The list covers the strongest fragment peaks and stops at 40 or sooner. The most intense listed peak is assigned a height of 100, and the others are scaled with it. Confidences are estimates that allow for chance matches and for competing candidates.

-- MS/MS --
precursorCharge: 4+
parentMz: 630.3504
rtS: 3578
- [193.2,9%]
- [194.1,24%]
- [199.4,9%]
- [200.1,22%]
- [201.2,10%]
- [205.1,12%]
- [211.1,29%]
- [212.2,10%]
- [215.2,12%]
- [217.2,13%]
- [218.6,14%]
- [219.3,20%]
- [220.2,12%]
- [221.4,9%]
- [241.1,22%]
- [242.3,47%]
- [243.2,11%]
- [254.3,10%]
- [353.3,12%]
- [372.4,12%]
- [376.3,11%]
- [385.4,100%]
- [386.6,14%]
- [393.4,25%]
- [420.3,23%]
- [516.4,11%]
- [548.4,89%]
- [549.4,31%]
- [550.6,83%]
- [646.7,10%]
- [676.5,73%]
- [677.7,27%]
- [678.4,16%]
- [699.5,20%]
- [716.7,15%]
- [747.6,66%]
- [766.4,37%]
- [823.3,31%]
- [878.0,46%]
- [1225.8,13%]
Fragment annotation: y3²⁺ = 193.2 | y3 = 385.4 | y3 iso1 = 386.6 | b1 = 420.3 | y4 = 548.4 | y4 iso1 = 549.4 | y9-H2O²⁺ = 550.6 | y5 = 676.5 | y5 iso1 = 677.7 | y6 = 747.6 | b10²⁺ = 766.4
Proposed peptide: [+304.2054]-DIILREDLEELQAQYPIR
Est. probability: 0.90
PTMs: an iTRAQ 8-plex tag on the N-terminus | Formula: C105[13C]7H184N29[15N]O35 | Monoisotopic mass: 2517.3746 Da | Bonds covered: 6 of 17 | From protein: NADH-cytochrome b5 reductase 1 (Cyb5r1, Q5EB81) | Precursor neutral mass: 2517.372 Da | Stretches of unproven order: I2-E10, L11-Q12, P16-R18

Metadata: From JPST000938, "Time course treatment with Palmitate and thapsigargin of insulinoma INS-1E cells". Origin (species): Rattus rattus. The sample: material: INS-1E insulinoma cells; strain: INS-1E. Enzyme: trypsin. Mass spectrometer LTQ Orbitrap Velos, fragmentation CID. MS2 resolution: low (0.5 m/z tolerance).